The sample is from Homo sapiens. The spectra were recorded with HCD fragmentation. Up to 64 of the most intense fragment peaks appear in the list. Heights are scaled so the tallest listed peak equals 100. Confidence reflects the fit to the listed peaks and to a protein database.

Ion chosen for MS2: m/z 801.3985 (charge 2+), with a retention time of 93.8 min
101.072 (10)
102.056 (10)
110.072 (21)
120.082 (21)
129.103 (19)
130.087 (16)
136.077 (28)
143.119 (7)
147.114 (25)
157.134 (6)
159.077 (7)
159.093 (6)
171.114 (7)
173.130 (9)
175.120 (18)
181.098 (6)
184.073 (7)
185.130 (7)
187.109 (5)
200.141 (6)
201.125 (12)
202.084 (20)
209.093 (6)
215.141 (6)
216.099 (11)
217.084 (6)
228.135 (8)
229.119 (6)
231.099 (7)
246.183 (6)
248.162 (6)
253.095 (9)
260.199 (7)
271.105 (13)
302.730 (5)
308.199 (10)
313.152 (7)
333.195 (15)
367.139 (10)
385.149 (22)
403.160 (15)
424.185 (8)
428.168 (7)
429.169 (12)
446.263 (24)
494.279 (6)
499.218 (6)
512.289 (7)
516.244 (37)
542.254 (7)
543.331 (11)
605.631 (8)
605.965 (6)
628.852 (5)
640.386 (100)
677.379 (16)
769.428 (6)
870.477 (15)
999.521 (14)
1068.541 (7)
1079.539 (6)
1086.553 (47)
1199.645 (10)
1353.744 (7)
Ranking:
1. (+43.01)-GTSNLSETEPPLWK 0.99
Modifications: carbamylation on the N-terminus
Chemical formula: C70H108N18O25
Calculated mass: 1600.7733 Da
Share of listed intensity explained: 59%
From protein: Protein LEG1 homolog (LEG1, Q6P5S2)
Residues: 21-34
Organism: Homo sapiens
Order taken from the database: G1-T2, S3-N4, P11-L12
Matched peaks: y5 (640.39), y9 (1086.55), b5 (516.24), y1 (147.11), b4-H2O (385.15), b2 (202.08), y1-H2O (129.10), y1-NH3 (130.09), b4 (403.16), y7 (870.48), y2 (333.20), y8 (999.52), b3-H2O (271.11), internal LS (201.13), y4 (543.33), imm E (102.06), internal PPL (308.20), y10 (1199.65), internal LS-CO (173.13), internal NL (228.14), b2-H2O (184.07), y9-H2O (1068.54), internal ET (231.10), imm W (159.09), b5-NH3 (499.22), y6 (769.43), internal PPLW (494.28), internal NL-CO (200.14), internal SE (217.08)